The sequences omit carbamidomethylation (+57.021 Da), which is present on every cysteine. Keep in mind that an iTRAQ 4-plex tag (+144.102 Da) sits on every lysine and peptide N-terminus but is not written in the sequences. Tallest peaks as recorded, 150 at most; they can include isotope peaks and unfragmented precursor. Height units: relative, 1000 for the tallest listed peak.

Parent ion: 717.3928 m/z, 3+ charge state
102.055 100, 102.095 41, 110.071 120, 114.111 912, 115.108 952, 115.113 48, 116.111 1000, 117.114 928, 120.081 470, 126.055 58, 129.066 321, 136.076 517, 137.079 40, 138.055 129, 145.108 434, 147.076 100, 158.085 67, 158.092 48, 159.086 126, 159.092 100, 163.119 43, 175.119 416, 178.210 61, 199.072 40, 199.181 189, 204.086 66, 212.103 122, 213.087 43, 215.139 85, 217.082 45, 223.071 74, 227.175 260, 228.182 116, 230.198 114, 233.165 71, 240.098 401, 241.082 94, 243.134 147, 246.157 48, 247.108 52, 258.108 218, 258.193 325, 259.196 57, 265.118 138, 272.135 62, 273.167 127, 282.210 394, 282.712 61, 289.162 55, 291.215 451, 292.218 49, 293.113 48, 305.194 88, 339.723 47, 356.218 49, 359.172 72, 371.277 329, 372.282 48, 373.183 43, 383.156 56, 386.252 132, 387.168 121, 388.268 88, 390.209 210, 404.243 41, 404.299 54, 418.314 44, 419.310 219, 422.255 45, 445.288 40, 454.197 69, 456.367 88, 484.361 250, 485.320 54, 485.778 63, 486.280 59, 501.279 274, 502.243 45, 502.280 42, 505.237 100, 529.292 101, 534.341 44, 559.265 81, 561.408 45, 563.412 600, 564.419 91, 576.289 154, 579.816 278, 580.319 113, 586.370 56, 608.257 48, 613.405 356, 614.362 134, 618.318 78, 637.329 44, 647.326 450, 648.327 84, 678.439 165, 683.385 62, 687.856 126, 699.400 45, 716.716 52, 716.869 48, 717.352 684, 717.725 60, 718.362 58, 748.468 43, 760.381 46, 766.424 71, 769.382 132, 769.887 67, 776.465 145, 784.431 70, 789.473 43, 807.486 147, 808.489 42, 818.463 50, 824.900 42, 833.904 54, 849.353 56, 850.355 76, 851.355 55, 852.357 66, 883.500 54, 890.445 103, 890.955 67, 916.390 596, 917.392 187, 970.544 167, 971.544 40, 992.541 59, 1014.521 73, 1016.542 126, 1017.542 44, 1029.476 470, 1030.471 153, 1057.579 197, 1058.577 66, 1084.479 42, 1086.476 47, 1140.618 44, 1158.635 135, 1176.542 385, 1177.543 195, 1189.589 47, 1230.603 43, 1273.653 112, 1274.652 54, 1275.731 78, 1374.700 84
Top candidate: LLLEYTDTSYEDKK [99%]
Chemical formula: C89[13C]9H156N19[15N]3O31 | Explained intensity: 49% | Neutral mass: 2149.157 Da
Identified fragments: 116.111 = reporter ion, 115.108 = reporter ion, 117.114 = reporter ion, 114.111 = reporter ion, 563.412 = y2, 136.076 = imm. Y, 291.215 = y1, 145.108 = cleaved tag, 282.210 = y2(2+), 613.405 = b4, 371.277 = b2, 258.193 = b1, 579.816 = y7(2+), 484.361 = b3, 1057.579 = y6, 970.544 = y5, 678.439 = y3, 807.486 = y4, 776.465 = b5, 1158.635 = y7, 769.382 = y10(2+), 687.856 = y9(2+), 230.198 = a1, 580.319 = y7(2+) iso1, 1273.653 = y8, 890.445 = y12(2+), 529.292 = y6(2+), 102.055 = imm. E, 564.419 = y2 iso1, 456.367 = a3, 1374.700 = y9, 769.887 = y10(2+) iso1, 1058.577 = y6 iso1, 485.778 = y5(2+), 282.712 = y2(2+) iso1, 486.280 = y5(2+) iso1, 992.541 = b7, 259.196 = b1 iso1, 833.904 = y11(2+), 1274.652 = y8 iso1, 356.218 = int LLE, 292.218 = y1 iso1, 372.282 = b2 iso1, 115.113 = reporter ion, 339.723 = y3(2+), 760.381 = y10-H2O(2+), 637.329 = y8(2+), 1140.618 = y7-H2O, 748.468 = a5, 789.473 = y4-H2O, 824.900 = y11-H2O(2+), 808.489 = y4 iso1, 404.243 = y4(2+), 137.079 = imm. Y iso1, 971.544 = y5 iso1

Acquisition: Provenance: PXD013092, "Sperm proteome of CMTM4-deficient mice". Source organism: Mus musculus. Sample details: material: sperm; itraq mix: Cmtm4 knockout and wild type. The proteins were cleaved with trypsin. Data were collected on Q Exactive.